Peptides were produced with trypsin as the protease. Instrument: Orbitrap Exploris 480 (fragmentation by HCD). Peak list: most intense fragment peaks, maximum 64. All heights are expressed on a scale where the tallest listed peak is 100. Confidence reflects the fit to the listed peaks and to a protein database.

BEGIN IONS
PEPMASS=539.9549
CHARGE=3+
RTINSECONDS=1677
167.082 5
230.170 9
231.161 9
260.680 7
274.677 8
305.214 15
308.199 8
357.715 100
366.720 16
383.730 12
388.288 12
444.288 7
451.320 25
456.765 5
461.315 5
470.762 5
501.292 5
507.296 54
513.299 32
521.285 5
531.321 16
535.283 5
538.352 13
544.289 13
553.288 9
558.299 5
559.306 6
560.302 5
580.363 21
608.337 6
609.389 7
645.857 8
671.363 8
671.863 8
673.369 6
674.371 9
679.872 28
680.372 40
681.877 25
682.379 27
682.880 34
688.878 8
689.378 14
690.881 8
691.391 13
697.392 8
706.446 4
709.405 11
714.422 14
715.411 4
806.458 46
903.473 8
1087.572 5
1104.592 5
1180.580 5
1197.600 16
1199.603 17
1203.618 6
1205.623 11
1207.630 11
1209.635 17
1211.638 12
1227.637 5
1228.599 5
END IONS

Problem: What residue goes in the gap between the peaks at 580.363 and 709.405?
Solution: Observed 129.042, residue mass 129.043, matched to glutamate (E).

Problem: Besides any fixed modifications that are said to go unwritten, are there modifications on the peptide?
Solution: Yes, the following: a TMTpro tag on the N-terminus, phosphorylation on S4 and a TMTpro tag on K8.

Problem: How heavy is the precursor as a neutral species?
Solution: 1616.843 Da; that is (m/z − 1.00728) times 3.

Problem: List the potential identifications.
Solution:
* (+304.21)-RSPS(+79.97)PEEK(+304.21) [confident]

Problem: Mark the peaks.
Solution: 451.320 y1 | 580.363 y2 | 709.405 y3 | 806.458 y4 | 461.315 b1 | 231.161 b1^2 | 274.677 b2^2 | 691.391 y3-H2O | 531.321 b2-NH3 | 714.422 b4-H3PO4 | 357.715 b4-H3PO4^2 | 470.762 b6-H3PO4^2 | 535.283 b7-H3PO4^2 | 507.296 parent-H3PO4^3 | 305.214 whole tag

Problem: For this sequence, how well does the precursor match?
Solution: The error is +0.5 ppm, given a calculated m/z of 539.9546.

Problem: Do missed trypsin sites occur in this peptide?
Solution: 1 (after R1).

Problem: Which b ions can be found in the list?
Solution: b1 and b2.